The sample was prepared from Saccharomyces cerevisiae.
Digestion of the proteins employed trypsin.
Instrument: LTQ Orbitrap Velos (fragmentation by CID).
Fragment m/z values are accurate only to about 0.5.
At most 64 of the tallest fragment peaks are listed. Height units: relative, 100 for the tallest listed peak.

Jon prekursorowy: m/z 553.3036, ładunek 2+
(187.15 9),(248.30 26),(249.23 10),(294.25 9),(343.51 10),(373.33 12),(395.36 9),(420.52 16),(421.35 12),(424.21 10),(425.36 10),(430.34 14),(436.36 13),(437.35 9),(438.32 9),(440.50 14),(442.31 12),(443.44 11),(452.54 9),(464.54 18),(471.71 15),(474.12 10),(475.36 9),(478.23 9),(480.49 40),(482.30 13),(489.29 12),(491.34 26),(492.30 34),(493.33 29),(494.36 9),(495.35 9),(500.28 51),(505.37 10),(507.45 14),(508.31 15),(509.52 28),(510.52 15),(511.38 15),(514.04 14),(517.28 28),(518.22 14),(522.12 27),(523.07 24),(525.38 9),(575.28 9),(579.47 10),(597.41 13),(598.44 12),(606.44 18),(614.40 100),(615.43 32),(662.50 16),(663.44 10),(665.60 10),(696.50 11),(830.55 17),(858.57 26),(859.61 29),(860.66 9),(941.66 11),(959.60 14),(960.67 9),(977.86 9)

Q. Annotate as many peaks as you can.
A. 248.30 = y2 | 395.36 = y3 | 492.30 = y4 | 606.44 = y5 | 500.28 = b4 | 614.40 = b5 | 858.57 = b7 | 959.60 = b8 | 480.49 = b8++ | 597.41 = b5-NH3 | 941.66 = b8-H2O | 830.55 = y7-H2O or a7 | 615.43 = b5 isotope | 960.67 = b8 isotope

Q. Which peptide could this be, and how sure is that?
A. RTLENPFTK, probability 99%

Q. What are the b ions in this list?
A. b4, b5, b7 and b8.